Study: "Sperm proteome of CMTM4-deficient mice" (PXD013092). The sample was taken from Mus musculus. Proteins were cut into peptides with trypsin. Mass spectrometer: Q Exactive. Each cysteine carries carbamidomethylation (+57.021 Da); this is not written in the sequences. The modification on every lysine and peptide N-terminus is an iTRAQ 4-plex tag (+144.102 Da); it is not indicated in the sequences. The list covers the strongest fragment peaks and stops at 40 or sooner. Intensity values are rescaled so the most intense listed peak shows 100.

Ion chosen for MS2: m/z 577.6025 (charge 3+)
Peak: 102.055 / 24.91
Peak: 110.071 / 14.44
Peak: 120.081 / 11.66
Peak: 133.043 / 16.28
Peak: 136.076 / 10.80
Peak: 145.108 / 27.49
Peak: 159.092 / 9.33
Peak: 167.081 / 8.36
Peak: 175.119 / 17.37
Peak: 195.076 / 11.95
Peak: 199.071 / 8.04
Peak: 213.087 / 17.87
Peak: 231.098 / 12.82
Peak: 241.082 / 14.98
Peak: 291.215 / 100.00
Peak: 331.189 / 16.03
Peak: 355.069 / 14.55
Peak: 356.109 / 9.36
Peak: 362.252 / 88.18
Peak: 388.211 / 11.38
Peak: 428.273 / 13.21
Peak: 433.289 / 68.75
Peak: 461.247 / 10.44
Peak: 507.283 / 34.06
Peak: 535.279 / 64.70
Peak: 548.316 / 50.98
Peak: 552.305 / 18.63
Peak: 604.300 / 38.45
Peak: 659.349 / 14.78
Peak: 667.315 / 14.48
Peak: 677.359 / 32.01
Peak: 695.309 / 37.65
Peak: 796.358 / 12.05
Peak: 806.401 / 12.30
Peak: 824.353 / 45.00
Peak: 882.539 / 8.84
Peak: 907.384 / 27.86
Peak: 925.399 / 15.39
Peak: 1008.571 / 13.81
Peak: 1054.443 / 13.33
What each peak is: E immonium at 102.055; F immonium at 120.081; C(cam) immonium at 133.043; tag ion at 145.108; W immonium at 159.092; int ET-18 at 213.087; int ET at 231.098; y(1) at 291.215; b(1) at 331.189; y(2) at 362.252; b(2) at 388.211; y(3) at 433.289; a(3) at 507.283; b(3) at 535.279; y(4) at 548.316; y(5)-18 at 659.349; a(4) at 667.315; y(5) at 677.359; b(4) at 695.309; a(5) at 796.358; y(6) at 806.401; b(5) at 824.353; b(6)-18 at 907.384; b(6) at 925.399; b(7) at 1054.443
First choice: WGFCETEEDAAK (almost certain)
Formula: C70[13C]6H111N17[15N]2O25S
Calculated mass: 1729.7861 Da
Error: -0.3 ppm
Matched intensity: 79%